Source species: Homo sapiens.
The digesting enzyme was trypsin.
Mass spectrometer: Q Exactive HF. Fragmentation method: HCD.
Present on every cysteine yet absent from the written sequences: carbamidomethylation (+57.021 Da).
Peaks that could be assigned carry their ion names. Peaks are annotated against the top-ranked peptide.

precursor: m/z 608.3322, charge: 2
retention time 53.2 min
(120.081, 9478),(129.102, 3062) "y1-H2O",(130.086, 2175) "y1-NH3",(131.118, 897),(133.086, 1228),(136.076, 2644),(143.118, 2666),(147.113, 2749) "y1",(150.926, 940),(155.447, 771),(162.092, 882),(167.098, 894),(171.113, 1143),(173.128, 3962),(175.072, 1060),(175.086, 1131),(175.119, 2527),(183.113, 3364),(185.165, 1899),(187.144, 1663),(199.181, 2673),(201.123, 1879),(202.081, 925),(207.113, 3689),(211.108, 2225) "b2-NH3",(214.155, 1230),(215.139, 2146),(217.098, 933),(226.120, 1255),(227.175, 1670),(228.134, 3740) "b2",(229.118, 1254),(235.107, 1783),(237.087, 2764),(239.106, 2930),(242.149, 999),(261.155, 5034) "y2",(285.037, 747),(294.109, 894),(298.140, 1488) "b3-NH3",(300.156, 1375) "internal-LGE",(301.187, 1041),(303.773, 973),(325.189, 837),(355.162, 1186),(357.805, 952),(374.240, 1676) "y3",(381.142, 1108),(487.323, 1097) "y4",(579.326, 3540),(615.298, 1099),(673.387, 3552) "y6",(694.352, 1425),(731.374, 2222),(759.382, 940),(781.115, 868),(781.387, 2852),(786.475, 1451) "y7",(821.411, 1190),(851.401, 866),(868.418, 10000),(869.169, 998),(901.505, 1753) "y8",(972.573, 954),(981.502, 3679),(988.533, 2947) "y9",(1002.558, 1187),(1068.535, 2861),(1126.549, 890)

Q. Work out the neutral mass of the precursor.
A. The m/z less the proton mass (1.00728), all multiplied by 2, is 1214.650 Da.

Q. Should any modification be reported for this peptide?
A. No, none.

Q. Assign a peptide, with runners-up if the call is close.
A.
#1 LNSDLGELINK, 99%

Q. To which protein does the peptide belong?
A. Focal adhesion kinase 1 (PTK2, Q05397), residues 990 to 1000.

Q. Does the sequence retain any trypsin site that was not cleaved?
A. No missed cleavages.

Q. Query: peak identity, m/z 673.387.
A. m/z 673.387 = y6; the last 6 residues (GELINK), charge 1+.